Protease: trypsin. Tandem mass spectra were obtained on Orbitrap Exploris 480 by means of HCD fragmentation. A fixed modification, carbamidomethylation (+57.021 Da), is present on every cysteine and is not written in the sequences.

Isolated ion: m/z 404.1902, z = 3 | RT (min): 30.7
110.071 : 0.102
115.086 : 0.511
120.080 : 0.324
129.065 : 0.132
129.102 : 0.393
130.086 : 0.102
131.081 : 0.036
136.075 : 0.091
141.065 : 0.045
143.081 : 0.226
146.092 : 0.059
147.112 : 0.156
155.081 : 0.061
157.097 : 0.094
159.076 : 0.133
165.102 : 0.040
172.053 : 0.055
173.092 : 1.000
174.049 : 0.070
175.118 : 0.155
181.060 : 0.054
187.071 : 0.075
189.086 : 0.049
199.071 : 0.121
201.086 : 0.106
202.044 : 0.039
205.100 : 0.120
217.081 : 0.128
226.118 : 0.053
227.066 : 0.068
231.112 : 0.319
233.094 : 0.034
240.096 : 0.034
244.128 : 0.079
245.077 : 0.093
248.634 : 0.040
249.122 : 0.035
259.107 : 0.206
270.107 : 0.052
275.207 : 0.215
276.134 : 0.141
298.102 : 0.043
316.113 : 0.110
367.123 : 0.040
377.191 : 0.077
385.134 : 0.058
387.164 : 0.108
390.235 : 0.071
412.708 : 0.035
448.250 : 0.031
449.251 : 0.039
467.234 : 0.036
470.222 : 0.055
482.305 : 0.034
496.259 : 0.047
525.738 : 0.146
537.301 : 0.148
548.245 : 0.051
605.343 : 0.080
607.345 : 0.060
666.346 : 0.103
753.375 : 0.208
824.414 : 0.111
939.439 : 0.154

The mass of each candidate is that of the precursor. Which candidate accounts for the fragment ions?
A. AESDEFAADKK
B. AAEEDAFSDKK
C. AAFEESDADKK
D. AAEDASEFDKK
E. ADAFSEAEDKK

Best fit: D

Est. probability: 99%
Interpreted peaks: a2 (115.086) | F immonium (120.080) | y1-H2O (129.102) | y1-NH3 (130.086) | b2 (143.081) | y1 (147.112) | a3 (244.128) | y2 (275.207) | internal-AED-H2O (298.102) | internal-AED (316.113) | y6²⁺ (377.191) | y3 (390.235) | y7²⁺ (412.708) | y8²⁺ (470.222) | y9-H2O²⁺ (525.738) | y4 (537.301) | y5 (666.346) | y6 (753.375) | y7 (824.414) | y8 (939.439)